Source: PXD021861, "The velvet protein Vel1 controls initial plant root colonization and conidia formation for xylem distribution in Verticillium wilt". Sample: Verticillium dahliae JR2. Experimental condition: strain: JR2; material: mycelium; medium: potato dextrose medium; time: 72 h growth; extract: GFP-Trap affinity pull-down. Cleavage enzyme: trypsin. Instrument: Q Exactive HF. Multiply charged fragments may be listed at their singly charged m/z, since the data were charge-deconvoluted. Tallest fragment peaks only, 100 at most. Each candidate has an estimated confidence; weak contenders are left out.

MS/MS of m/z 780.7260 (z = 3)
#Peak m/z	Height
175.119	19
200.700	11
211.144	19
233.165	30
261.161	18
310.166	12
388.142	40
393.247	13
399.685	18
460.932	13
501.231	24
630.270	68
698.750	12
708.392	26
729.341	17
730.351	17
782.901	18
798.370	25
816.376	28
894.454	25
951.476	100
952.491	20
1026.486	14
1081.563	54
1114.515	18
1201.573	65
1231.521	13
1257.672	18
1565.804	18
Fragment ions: 708.392 -> y6 | 894.454 -> y8 +GE | 951.476 -> y9 +G | 1201.573 -> y11 +SY | 388.142 -> b4 | 501.231 -> b5 +I | 630.270 -> b6 +E | 729.341 -> b7 +V | 816.376 -> b8 +S | 798.370 -> b8-H2O | 211.144 -> int. PL
Peptide call: [Carbamidomethyl]-ASDGIEVSPLISYGGEGLEYVK 40%
Measured neutral mass: 2339.156 Da